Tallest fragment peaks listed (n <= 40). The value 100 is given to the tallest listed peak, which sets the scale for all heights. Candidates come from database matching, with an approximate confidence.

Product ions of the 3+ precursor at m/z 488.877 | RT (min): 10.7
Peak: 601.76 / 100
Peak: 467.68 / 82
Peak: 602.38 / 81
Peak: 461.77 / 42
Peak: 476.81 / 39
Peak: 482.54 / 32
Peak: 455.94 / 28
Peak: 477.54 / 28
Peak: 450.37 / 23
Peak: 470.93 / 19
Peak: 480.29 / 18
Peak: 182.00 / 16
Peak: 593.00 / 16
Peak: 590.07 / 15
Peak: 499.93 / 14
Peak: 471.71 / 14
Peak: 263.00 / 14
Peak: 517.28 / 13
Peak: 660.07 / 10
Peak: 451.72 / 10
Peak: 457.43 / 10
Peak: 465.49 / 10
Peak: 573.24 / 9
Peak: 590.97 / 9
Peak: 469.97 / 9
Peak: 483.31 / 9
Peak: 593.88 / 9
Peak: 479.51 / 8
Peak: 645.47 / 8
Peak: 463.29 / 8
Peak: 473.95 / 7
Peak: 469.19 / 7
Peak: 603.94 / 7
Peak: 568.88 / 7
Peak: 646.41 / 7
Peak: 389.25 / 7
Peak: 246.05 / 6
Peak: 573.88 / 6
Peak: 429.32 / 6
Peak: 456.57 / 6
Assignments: 389.25 [y3 +NQK]; 517.28 [y4 +Q]; 645.47 [y5 +Q]; 499.93 [y8²⁺ +HES]; 573.24 [y9²⁺ +F]; 601.76 [y10²⁺ +G]; 263.00 [b2 +DM[Oxidation]]; 660.07 [b11²⁺]
Interpretation: DM[Oxidation]GFHESQQNQK [99%]
Modifications: oxidation on M2
Elemental formula: C59H89N19O23S
Theoretical neutral mass: 1463.6099 Da
Explained intensity: 23%
Bonds covered: 7 of 11
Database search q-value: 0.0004
Observed mass: 1463.609 Da
Peptide ends: one end was not made by the enzyme
Stretches of unproven order: D1-M2, H5-S7, N10-Q11

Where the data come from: The sample: run type: standard; material: synthetic tryptic peptide pool. MS2 spectra: CID, acquired on Orbitrap Fusion ETD. MS2 resolution: low (0.5 m/z tolerance). Source: synthetic peptides.